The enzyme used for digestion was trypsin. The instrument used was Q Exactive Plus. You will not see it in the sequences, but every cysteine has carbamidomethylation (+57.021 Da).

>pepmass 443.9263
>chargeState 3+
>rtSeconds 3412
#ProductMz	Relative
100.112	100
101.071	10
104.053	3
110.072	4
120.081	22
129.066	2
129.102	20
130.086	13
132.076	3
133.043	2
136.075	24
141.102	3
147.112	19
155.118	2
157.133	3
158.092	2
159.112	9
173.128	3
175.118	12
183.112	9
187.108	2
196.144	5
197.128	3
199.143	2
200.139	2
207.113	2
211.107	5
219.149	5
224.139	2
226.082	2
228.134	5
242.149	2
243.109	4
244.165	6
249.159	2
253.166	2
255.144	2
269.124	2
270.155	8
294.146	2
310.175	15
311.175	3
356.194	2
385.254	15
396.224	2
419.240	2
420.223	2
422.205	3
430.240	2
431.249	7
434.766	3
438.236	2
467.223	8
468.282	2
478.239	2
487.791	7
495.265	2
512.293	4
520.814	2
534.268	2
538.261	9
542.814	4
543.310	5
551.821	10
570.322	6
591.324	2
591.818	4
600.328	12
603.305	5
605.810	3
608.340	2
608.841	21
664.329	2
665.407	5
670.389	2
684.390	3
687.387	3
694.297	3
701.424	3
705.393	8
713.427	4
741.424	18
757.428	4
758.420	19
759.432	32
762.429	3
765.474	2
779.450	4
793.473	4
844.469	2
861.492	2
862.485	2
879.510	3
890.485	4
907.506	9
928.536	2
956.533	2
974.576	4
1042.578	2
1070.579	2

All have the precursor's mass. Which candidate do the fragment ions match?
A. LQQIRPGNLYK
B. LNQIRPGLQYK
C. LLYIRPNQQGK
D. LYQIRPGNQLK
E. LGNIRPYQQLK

Answer: B, LNQIRPGLQYK. For the b and y ions, the match counts are 6 for A, 14 for B, 2 for C, 3 for D and 3 for E.

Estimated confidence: high
Explained peaks: 147.112 [y1+]; 310.175 [y2+]; 438.236 [y3+]; 608.340 [y5+]; 705.393 [y6+]; 861.492 [y7+]; 431.249 [y7++]; 974.576 [y8+]; 487.791 [y8++]; 551.821 [y9++]; 608.841 [y10++]; 228.134 [b2+]; 356.194 [b3+]; 779.450 [b7+]; 129.102 [y1-H2O+]; 130.086 [y1-NH3+]; 420.223 [y3-H2O+]; 844.469 [y7-NH3+]; 543.310 [y9-NH3++]; 600.328 [y10-NH3++]; 211.107 [b2-NH3+]; 762.429 [b7-NH3+]; 200.139 [a2+]; 396.224 [internal PGLQ]; 512.293 [internal NQIR]; 101.071 [Q immonium]; 136.075 [Y immonium]
Likely also present: DPHLACVAYER, charge 3, m/z 444.21; its peaks: 175.118 [y1+]; 467.223 [y3+]; 534.268 [b5+]; 538.261 [y4+]; 694.297 [b6+]